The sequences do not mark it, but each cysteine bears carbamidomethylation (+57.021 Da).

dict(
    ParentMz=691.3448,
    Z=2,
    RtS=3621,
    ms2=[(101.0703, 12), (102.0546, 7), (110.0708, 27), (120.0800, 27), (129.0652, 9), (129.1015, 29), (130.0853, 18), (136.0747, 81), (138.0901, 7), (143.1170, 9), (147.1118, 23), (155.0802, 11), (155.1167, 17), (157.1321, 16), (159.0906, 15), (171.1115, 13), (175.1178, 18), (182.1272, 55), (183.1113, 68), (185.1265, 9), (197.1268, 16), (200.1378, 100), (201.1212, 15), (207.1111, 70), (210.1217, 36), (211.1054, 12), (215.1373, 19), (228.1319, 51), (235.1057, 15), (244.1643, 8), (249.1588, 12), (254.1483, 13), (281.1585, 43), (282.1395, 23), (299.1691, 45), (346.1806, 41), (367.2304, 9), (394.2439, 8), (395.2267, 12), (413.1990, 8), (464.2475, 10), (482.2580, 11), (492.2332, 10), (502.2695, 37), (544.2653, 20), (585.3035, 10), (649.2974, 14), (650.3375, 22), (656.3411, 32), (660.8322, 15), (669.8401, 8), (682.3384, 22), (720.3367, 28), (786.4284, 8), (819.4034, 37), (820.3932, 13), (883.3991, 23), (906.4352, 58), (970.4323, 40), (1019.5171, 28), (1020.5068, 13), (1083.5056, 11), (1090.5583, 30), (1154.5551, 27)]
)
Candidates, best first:
* QVALSYAM[+15.9949]GVGGGR - 99%
Molecular formula: C58H96N18O19S; Monoisotopic mass: 1380.6820 Da; Intensity explained: 71%; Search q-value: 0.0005; Precursor neutral mass: 1380.675 Da
Labelled peaks:
| m/z | ion |
|---|---|
| 101.0703 | a(1) |
| 136.0747 | imm Y |
| 143.1170 | int(VA-CO) |
| 157.1321 | int(AL-CO) |
| 171.1115 | int(VA) |
| 175.1178 | y(1) |
| 183.1113 | int(LS-H2O) |
| 185.1265 | int(AL) |
| 200.1378 | a(2) |
| 201.1212 | int(LS) |
| 207.1111 | int(YA-CO) |
| 210.1217 | b(2)-H2O |
| 211.1054 | b(2)-NH3 |
| 228.1319 | b(2) |
| 235.1057 | int(YA) |
| 281.1585 | b(3)-H2O |
| 282.1395 | b(3)-NH3 |
| 299.1691 | b(3) |
| 346.1806 | y(4) |
| 394.2439 | b(4)-H2O |
| 395.2267 | b(4)-NH3 |
| 482.2580 | b(5)-NH3 |
| 502.2695 | y(6) |
| 585.3035 | y(7)-CH4SO |
| 649.2974 | y(7) |
| 656.3411 | y(8)-CH4SO |
| 682.3384 | precursor-H2O++ |
| 720.3367 | y(8) |
| 819.4034 | y(9)-CH4SO |
| 883.3991 | y(9) |
| 906.4352 | y(10)-CH4SO |
| 970.4323 | y(10) |
| 1019.5171 | y(11)-CH4SO |
| 1083.5056 | y(11) |
| 1090.5583 | y(12)-CH4SO |
| 1154.5551 | y(12) |

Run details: Proteolysis: trypsin. Fragmentation was carried out by HCD, with Q Exactive as the instrument.